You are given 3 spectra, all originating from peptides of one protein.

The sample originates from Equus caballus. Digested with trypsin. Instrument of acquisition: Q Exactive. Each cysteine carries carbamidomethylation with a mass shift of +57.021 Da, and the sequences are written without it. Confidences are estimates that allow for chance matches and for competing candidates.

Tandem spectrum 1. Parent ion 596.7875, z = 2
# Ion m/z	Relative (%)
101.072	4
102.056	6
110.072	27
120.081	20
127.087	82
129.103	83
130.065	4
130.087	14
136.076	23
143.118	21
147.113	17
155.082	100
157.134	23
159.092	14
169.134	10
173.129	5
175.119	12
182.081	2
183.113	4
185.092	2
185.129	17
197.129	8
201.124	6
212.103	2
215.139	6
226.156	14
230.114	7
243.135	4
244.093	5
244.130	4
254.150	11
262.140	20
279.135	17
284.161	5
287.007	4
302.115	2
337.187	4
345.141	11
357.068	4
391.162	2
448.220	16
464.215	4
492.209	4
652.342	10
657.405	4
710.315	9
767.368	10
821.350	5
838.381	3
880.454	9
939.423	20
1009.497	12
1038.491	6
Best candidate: GPVTQDFWDK, probability 0.99
Ion assignments:
m/z 147.113: y1+
m/z 262.140: y2+
m/z 448.220: y3+
m/z 710.315: y5+
m/z 838.381: y6+
m/z 939.423: y7+
m/z 1038.491: y8+
m/z 155.082: b2+
m/z 254.150: b3+
m/z 129.103: y1-H2O+
m/z 130.087: y1-NH3+
m/z 244.130: y2-H2O+
m/z 821.350: y6-NH3+
m/z 337.187: b4-H2O+
m/z 127.087: a2+
m/z 226.156: a3+
m/z 169.134: int. PV-CO
m/z 173.129: int. VT-CO
m/z 183.113: int. VT-H2O
m/z 197.129: int. PV
m/z 201.124: int. VT
m/z 212.103: int. TQ-H2O
m/z 230.114: int. TQ
m/z 244.093: int. QD
m/z 302.115: int. WD
m/z 345.141: int. TQD
m/z 391.162: int. QDF
m/z 492.209: int. TQDF
m/z 101.072: imm Q
m/z 120.081: imm F
m/z 159.092: imm W

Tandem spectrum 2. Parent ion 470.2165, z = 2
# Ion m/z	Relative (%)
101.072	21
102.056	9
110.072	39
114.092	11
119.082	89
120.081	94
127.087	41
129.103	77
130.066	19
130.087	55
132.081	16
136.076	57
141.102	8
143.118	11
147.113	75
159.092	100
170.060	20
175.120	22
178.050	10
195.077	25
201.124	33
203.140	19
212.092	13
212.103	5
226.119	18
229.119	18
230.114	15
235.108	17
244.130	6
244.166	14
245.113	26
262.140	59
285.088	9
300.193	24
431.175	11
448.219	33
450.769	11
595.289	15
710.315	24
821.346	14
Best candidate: TQDFWDK, probability 0.99
Ion assignments:
m/z 147.113: y1+
m/z 262.140: y2+
m/z 448.219: y3+
m/z 595.289: y4+
m/z 710.315: y5+
m/z 230.114: b2+
m/z 129.103: y1-H2O+
m/z 130.087: y1-NH3+
m/z 244.130: y2-H2O+
m/z 245.113: y2-NH3+
m/z 821.346: y6-NH3+
m/z 212.103: b2-H2O+
m/z 101.072: imm Q
m/z 120.081: imm F
m/z 159.092: imm W

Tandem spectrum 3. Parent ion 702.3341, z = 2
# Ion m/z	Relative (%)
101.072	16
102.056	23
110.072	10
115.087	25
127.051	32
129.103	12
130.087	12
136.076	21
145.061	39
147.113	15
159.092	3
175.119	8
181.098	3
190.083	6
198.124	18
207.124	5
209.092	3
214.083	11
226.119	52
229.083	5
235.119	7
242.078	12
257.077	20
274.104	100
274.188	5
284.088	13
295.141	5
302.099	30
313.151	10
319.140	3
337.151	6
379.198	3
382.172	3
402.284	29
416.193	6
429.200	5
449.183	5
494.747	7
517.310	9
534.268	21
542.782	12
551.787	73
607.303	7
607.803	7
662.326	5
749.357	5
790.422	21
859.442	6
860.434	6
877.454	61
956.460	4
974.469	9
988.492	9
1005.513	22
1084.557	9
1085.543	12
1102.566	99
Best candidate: GDEPQSSWDRVK, probability 0.99
Ion assignments:
m/z 147.113: y1+
m/z 402.284: y3+
m/z 517.310: y4+
m/z 790.422: y6+
m/z 877.454: y7+
m/z 1005.513: y8+
m/z 1102.566: y9+
m/z 551.787: y9++
m/z 302.099: b3+
m/z 129.103: y1-H2O+
m/z 130.087: y1-NH3+
m/z 859.442: y7-H2O+
m/z 860.434: y7-NH3+
m/z 988.492: y8-NH3+
m/z 494.747: y8-NH3++
m/z 1084.557: y9-H2O+
m/z 1085.543: y9-NH3+
m/z 542.782: y9-H2O++
m/z 607.303: y10-H2O++
m/z 284.088: b3-H2O+
m/z 145.061: a2+
m/z 274.104: a3+
m/z 198.124: int. PQ-CO
m/z 226.119: int. PQ
m/z 295.141: int. PQS-H2O
m/z 313.151: int. PQS
m/z 101.072: imm Q
m/z 102.056: imm E
m/z 159.092: imm W
m/z 607.803: y10-H2O++ isotope

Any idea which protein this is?
Apolipoprotein A-I (APOA1, A0A9L0RR06).

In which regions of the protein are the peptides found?
GDEPQSSWDRVK (24-35), GPVTQDFWDK (88-97), TQDFWDK (91-97).

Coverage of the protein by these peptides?
covered=22; length=251 residues; coverage=9%